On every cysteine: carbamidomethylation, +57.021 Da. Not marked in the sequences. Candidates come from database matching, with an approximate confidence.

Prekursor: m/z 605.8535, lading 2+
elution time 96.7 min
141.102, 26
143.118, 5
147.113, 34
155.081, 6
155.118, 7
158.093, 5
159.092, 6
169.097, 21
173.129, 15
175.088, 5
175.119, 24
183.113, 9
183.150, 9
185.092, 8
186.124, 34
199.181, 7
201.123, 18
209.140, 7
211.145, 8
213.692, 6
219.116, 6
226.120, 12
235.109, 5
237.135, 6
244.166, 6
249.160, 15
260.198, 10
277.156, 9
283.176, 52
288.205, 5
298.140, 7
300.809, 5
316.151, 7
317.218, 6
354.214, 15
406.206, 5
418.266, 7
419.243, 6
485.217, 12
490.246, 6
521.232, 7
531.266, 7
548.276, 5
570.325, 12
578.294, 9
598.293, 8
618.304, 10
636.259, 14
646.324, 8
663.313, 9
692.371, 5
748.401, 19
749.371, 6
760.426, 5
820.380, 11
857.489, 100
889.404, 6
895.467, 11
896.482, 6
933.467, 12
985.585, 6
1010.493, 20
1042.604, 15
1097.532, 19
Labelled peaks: [(147.113, "y1+ +K"), (260.198, "y2+ +I"), (760.426, "y6+"), (857.489, "y7+ +P"), (985.585, "y8+ +K"), (1042.604, "y9+ +G"), (570.325, "y10++ +P"), (169.097, "b2+ +AP"), (226.120, "b3+ +G"), (354.214, "b4+ +K"), (141.102, "a2+"), (283.176, "int PGK"), (485.217, "int PLNC")]
Match: APGKPLNCIIK (confidence 99%)
Calculated monoisotopic mass: 1209.6904 Da
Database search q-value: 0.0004
Source protein: Aconitate hydratase, mitochondrial (Aco2, Q9ER34)
Protein positions: 733-743
Specificity: one end was not made by the enzyme

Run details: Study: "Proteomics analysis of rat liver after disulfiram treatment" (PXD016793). Origin (species): Rattus norvegicus. Sample details: strain: Sprague-Dawley; material: liver; treatment: none (standard diet alone); dose: 0 mg/kg body weight; medium: standard diet; time: 12 weeks. Digest: trypsin. Recorded with HCD fragmentation (instrument: Q Exactive).